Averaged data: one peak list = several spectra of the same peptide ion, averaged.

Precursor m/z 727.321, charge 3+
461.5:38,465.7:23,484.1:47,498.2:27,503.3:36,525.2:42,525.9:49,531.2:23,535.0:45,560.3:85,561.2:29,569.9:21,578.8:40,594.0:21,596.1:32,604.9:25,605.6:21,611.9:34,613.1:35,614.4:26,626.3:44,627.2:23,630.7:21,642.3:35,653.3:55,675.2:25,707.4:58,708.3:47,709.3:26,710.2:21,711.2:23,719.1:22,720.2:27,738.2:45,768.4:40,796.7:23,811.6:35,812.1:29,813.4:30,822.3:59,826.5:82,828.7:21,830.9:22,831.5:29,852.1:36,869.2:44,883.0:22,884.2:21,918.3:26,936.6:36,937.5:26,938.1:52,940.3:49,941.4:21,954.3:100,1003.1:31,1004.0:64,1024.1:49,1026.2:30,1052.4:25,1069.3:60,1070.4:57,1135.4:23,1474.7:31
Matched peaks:
m/z 503.3: y(4)
m/z 560.3: y(5) +G
m/z 707.4: y(6) +F
m/z 822.3: y(7) +D
m/z 828.7: y(15)^2+
m/z 525.2: b(4)
m/z 653.3: b(5) +Q
m/z 768.4: b(6) +D
m/z 869.2: b(7) +T
m/z 940.3: b(8) +A
m/z 1069.3: b(9) +E
m/z 535.0: b(9)^2+
m/z 578.8: b(10)^2+ +S
m/z 883.0: b(16)^2+
m/z 569.9: b(10)-H2O^2+
m/z 561.2: y(5) M+1
m/z 941.4: b(8) M+1
Possible identities: {"Q(pyro)REQQDTAESSDDFGSQLR": "confident, 99%"}
PTMs: cyclisation to pyroglutamate on Q1; Elemental formula: C87H134N28O38; Calculated monoisotopic mass: 2178.9414 Da; Matched intensity: 31%; Backbone bonds with an ion: 12 of 18; Species: Rattus norvegicus; Residues whose order the peaks leave open: Q1-Q4, S11-D12, Q17-R19

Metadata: The sample under study is from Rattus norvegicus. Fragmented using CID. Fragments were measured at unit resolution, so match them within 0.5 m/z.